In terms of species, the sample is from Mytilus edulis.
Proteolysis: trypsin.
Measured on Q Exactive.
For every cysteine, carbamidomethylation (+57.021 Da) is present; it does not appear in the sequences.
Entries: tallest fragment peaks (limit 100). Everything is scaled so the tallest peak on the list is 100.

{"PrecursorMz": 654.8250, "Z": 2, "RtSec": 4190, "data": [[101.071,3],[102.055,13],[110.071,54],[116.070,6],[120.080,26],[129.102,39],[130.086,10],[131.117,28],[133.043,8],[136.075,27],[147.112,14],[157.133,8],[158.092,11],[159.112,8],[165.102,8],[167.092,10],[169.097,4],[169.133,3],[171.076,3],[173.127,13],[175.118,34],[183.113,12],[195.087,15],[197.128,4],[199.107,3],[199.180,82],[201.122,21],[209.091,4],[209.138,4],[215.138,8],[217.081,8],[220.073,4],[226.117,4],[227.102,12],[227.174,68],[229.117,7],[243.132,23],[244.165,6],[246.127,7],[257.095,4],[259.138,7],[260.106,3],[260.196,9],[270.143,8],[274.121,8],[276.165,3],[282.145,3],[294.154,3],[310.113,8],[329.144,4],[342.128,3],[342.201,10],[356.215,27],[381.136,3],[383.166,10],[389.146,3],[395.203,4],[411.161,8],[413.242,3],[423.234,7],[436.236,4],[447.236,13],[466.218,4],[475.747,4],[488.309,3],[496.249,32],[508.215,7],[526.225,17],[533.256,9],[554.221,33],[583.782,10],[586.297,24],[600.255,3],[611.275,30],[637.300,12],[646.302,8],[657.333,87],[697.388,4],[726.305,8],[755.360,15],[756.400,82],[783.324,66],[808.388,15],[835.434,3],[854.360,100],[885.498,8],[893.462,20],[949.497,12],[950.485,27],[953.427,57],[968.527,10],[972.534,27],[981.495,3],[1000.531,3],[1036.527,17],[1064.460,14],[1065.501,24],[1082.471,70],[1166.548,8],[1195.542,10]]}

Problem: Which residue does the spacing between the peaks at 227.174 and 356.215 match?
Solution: Gap: 129.041 | Match: glutamate (E) | Residue mass: 129.043

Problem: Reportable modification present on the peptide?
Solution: No reportable modification.

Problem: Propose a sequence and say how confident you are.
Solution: ILEVAGDDTYGR
Certainty: almost certain
Other candidates: n/a

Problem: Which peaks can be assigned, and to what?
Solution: 102.06 (imm(E)), 136.08 (imm(Y)), 158.09 (y1-NH3), 175.12 (y1), 199.18 (a2), 227.17 (b2), 342.20 (internal LEV), 356.22 (b3), 395.20 (y3), 496.25 (y4), 611.28 (y5), 646.30 (precursor-NH3(2+)), 726.31 (y6), 783.32 (y7), 854.36 (y8), 953.43 (y9), 1064.46 (y10-H2O), 1082.47 (y10)

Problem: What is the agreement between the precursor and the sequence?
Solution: The calculated m/z is 654.8251, so the error is -0.2 ppm.

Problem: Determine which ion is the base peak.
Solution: The peak at m/z 854.360 is assigned to y8, which represents the last 8 residues (AGDDTYGR), charge 1+.

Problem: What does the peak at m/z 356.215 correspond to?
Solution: m/z 356.215: b3, the first 3 residues (ILE), charge 1+.

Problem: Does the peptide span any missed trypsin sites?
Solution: Zero.